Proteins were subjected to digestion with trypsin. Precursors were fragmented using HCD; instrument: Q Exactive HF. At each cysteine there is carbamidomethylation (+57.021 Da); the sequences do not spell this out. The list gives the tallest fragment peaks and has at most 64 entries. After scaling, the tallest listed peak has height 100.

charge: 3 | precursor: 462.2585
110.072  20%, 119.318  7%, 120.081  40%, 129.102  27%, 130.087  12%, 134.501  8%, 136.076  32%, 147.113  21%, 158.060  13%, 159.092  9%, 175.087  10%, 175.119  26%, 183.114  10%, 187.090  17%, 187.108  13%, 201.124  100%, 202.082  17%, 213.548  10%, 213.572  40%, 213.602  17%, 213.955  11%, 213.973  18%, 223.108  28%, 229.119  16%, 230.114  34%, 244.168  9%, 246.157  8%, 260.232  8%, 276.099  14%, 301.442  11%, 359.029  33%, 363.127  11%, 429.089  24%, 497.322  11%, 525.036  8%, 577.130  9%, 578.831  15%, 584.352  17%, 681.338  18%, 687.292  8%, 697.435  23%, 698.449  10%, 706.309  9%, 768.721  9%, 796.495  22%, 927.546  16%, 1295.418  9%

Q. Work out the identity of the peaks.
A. 147.113 is y1 +K, 244.168 is y2 +P, 497.322 is y4 +RP, 584.352 is y5 +S, 697.435 is y6 +L, 796.495 is y7 +V, 927.546 is y8 +M, 578.831 is y10^2+ +TQ, 229.119 is b2 +DL, 129.102 is y1-H2O, 130.087 is y1-NH3, 201.124 is a2

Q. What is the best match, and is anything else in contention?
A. DLTQMVLSRPPK (confidence 99%)